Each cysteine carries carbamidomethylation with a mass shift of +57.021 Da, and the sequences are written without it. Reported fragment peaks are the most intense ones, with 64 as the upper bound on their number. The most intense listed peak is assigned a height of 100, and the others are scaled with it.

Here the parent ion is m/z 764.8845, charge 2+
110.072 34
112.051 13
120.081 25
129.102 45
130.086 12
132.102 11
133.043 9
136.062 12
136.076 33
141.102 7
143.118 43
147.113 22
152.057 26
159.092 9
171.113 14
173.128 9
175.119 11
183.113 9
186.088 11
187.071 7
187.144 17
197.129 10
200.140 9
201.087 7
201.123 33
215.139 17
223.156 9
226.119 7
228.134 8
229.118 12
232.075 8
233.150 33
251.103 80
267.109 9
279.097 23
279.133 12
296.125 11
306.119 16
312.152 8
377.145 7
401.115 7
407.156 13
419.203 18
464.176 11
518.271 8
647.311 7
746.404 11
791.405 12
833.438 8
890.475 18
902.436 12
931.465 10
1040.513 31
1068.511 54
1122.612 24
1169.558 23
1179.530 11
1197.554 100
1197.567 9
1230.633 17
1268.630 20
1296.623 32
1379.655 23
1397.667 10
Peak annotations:
y1: 132.102
y2: 233.150
y10: 1122.612
b2: 279.097
b3: 407.156
b4: 464.176
b9: 1068.511
b10: 1197.554
b11: 1296.623
b12: 1397.667
y2-H2O: 215.139
b12-H2O: 1379.655
a2: 251.103
a9: 1040.513
a10: 1169.558
a11: 1268.630
int VT-CO: 173.128
int VT-H2O: 183.113
int QG: 186.088
int VT: 201.123
int EV: 229.118
int EH: 267.109
Imm-H: 110.072
Imm-Y: 136.076
Candidate sequences:
1) DYQGPLKEHEVTI, 0.99
Error: -1.6 ppm
Intensity explained: 55%
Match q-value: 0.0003
Protein match: ATP-citrate synthase (Acly, Q91V92)
Protein positions: 363-375
Species: Mus musculus
Neutral mass: 1527.754 Da
Termini: one end was not made by the enzyme
Residues whose order the peaks leave open: D1-Y2, P5-H9

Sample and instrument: This one is from Mus musculus. The protein sample was treated with trypsin for digestion. Analysis was carried out on timsTOF. Charge deconvolution was applied to those fragments whose charge was readable.